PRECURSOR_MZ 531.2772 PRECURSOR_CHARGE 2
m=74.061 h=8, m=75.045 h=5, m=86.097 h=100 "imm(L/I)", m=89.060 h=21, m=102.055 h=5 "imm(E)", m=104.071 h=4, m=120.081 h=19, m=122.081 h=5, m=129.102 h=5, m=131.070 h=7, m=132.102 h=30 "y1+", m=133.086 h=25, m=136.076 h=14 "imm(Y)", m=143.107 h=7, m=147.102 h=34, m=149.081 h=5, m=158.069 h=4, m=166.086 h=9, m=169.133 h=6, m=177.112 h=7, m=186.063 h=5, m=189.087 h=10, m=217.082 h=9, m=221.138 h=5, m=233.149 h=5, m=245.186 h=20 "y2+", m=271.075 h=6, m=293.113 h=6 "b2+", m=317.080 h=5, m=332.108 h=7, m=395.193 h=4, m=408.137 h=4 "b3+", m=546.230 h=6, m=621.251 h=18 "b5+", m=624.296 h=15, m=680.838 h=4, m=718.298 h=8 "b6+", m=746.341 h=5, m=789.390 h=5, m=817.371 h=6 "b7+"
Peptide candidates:
- YEDVNPVLL (secure, 99%)
Modified residues: none
Chemical formula: C49H76N10O16
Calculated monoisotopic mass: 1060.5441 Da
Intensity explained: 45%
Bonds covered: 6 of 8
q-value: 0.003
Protein: Multiple inositol polyphosphate phosphatase 1 (MINPP1, Q9UNW1)
Position in protein: 53-61
Order not shown by the fragments: Y1-E2, V4-N5

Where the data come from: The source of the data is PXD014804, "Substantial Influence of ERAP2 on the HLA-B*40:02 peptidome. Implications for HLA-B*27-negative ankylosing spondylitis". This one is from Homo sapiens. Digestion: none; peptides measured without protease treatment. Precursors were fragmented using HCD; instrument: Q Exactive.